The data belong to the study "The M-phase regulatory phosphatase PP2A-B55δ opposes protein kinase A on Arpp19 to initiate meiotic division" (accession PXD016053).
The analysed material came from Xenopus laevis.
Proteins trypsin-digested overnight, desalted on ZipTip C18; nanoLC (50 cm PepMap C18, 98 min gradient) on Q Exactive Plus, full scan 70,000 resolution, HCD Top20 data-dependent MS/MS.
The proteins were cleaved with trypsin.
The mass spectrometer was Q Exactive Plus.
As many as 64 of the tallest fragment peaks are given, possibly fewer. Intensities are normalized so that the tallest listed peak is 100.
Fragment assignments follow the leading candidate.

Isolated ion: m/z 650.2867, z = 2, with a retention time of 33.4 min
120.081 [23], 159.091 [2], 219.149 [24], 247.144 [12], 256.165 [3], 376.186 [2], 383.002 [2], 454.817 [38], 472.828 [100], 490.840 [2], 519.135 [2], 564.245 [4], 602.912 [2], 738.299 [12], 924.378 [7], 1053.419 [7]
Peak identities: 564.245 -> y5; 738.299 -> y7 +SS; 924.378 -> y8 +W; 1053.419 -> y9 +E; 247.144 -> b2 +FV; 376.186 -> b3 +E; 219.149 -> a2; 120.081 -> imm F; 159.091 -> imm W
Peptide call: FVEWSSAENCK 90%
Chemical formula: C57H82N14O19S
Theoretical neutral mass: 1298.5601 Da
Precursor mass error: -1.0 ppm
Explained intensity: 38%
Stretches of unproven order: F1-V2, A7-K11